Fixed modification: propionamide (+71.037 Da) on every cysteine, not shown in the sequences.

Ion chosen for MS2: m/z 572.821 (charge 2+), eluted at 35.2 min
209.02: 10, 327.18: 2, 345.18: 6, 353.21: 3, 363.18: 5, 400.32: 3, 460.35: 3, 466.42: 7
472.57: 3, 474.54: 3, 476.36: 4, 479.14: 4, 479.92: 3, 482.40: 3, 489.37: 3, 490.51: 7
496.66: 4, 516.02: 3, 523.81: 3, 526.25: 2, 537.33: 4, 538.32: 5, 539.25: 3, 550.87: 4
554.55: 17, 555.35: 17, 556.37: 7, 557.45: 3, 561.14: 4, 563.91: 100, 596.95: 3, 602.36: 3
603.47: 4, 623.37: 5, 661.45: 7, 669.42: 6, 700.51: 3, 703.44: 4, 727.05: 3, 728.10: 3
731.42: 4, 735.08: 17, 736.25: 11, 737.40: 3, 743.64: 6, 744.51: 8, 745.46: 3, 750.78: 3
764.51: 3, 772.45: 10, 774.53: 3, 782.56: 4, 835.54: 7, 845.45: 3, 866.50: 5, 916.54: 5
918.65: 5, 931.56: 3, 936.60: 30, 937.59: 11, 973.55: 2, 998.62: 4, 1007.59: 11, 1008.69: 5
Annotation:
* 209.02 = b_2
* 345.18 = y_3-H2O
* 363.18 = y_3
* 476.36 = y_4
* 538.32 = b_5-H2O
* 563.91 = prec-H2O^2
* 669.42 = b_6
* 764.51 = b_7-H2O
* 782.56 = b_7
* 835.54 = y_7
* 918.65 = y_8-H2O
* 936.60 = y_8
* 937.59 = y_8 iso1
* 998.62 = b_9
* 1007.59 = y_9
* 1008.69 = y_9 iso1
Peptide call: HATVFIITDK - high, 99%
Modifications: none; Monoisotopic mass: 1143.6288 Da; Intensity explained: 48%; Bonds covered: 6 of 9; Observed mass: 1143.627 Da; Residues whose order the peaks leave open: V4-I6, T8-D9

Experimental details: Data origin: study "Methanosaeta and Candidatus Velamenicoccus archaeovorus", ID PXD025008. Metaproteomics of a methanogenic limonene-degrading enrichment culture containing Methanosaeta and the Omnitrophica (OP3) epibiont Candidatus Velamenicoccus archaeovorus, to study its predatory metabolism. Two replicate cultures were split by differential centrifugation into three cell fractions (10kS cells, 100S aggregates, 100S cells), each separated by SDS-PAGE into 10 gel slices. Sample conditions: run type: fraction series; organism: Methanosaeta and Candidatus Velamenicoccus archaeovorus (enrichment culture); material: cells; medium: methanogenic medium with limonene as carbon source; extract: 10 000 S pellet (10kS cells); fraction: gel slice 10. Digestion was done with trypsin. Spectra were acquired by CID fragmentation; the instrument was LTQ Orbitrap Velos. The fragment scans are low resolution (about ±0.5 m/z).